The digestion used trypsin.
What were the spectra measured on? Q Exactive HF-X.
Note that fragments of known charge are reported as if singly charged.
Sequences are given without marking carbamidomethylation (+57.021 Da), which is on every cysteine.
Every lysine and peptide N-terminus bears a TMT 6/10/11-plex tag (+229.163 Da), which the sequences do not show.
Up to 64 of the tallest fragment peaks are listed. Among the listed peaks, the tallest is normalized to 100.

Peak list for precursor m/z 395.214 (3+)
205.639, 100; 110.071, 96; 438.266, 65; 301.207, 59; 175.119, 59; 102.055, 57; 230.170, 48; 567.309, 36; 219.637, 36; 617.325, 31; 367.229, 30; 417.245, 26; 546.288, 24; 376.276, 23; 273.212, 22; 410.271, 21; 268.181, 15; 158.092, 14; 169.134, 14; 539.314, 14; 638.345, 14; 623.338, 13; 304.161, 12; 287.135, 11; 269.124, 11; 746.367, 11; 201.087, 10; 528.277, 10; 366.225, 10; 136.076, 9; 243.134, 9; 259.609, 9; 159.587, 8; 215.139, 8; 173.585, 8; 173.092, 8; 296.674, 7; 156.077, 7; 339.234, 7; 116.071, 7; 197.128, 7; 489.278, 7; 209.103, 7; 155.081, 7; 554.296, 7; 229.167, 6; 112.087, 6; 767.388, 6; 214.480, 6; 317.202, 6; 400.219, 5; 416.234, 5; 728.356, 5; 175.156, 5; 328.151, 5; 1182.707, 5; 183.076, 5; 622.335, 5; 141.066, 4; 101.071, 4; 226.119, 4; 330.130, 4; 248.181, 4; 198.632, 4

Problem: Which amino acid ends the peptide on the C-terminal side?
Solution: Arginine, symbol R.

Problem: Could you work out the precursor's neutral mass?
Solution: First m/z − 1.00728, then × 3: 1182.620 Da.

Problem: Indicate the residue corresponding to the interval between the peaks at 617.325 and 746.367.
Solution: Between the peaks lies a gap of 129.042, matching glutamate (E), for which the residue mass is 129.043.

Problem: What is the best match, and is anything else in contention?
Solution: AHEAELER (prob. 99%)

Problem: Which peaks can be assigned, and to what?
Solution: 110.071 (H immonium) | 438.266 (b2) | 301.207 (b1) | 175.119 (y1) | 102.055 (E immonium) | 230.170 (intact tag) | 567.309 (b3) | 219.637 (b2(2+)) | 617.325 (y5) | 417.245 (y3) | 546.288 (y4) | 273.212 (a1) | 410.271 (a2) | 158.092 (y1-NH3) | 539.314 (a3) | 638.345 (b4) | 304.161 (y2) | 287.135 (y2-NH3) | 746.367 (y6) | 201.087 (int EA) | 528.277 (y4-H2O) | 243.134 (int EL) | 215.139 (int EL-CO) | 173.092 (int EA-CO) | 112.087 (R-NH3 immonium) | 767.388 (b5) | 400.219 (y3-NH3) | 728.356 (y6-H2O) | 183.076 (int EA-H2O) | 330.130 (int EAE)